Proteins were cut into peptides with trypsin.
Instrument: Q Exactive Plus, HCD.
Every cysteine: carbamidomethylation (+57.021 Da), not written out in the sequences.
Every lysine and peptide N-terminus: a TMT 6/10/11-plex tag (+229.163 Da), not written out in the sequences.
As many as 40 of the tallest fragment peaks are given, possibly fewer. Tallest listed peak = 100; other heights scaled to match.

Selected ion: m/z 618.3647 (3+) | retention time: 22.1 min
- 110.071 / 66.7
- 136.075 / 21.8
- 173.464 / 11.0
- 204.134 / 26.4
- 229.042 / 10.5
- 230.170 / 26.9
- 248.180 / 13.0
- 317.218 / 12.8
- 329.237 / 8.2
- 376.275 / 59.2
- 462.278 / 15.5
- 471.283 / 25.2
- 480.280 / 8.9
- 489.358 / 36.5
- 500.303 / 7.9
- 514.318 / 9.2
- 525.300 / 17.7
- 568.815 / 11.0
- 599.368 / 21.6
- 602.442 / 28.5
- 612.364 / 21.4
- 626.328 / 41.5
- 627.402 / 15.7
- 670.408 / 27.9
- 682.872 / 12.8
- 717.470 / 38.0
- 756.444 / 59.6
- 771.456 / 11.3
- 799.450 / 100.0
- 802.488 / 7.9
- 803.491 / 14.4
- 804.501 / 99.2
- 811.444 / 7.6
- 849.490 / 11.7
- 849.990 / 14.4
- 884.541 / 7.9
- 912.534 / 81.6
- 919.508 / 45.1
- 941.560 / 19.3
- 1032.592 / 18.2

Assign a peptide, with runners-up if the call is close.
VNGVAELHSDLIK - 99%

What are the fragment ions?
m/z 110.071: imm. H
m/z 230.170: cleaved tag
m/z 329.237: b1
m/z 376.275: y1
m/z 462.278: y6-H2O²⁺
m/z 471.283: y6²⁺
m/z 489.358: y2
m/z 500.303: b3
m/z 525.300: b8²⁺
m/z 568.815: b9²⁺
m/z 599.368: b4
m/z 602.442: y3
m/z 612.364: p-H2O³⁺
m/z 626.328: b10²⁺
m/z 670.408: b5
m/z 682.872: b11²⁺
m/z 717.470: y4
m/z 771.456: a6
m/z 799.450: b6
m/z 804.501: y5
m/z 884.541: a7
m/z 912.534: b7
m/z 941.560: y6

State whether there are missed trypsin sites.
Count: 0.

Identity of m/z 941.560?
m/z 941.560 is y6: the last 6 residues (HSDLIK), charge 1+.

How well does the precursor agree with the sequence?
The calculated m/z is 618.3681, so the error is -5.5 ppm.